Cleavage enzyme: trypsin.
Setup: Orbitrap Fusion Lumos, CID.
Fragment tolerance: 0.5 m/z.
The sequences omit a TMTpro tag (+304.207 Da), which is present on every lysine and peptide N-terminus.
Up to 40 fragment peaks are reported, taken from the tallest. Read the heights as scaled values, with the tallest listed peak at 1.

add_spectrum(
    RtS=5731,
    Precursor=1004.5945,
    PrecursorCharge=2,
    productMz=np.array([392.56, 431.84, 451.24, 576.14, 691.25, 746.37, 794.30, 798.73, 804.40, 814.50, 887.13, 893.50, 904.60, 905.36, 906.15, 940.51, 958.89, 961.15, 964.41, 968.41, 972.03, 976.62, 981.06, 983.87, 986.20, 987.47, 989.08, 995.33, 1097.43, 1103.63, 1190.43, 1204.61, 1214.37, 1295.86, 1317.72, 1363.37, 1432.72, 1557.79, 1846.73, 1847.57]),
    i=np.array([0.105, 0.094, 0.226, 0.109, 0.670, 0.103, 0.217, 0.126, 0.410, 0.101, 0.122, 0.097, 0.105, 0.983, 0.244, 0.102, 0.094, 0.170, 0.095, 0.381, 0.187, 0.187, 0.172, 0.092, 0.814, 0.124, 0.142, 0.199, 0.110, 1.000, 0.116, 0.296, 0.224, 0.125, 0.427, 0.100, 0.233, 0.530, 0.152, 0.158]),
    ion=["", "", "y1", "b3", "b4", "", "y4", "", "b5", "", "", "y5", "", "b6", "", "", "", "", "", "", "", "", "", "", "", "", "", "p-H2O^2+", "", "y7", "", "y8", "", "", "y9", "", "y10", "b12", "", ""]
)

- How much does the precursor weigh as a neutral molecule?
  The m/z less the proton mass (1.00728), all multiplied by 2, is 2007.174 Da.

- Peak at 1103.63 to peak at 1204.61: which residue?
  Taking the difference yields 100.98, in agreement with threonine (T), residue mass 101.05.

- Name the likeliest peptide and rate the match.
  SAIDLTPIVVEDK (prob. 0.99)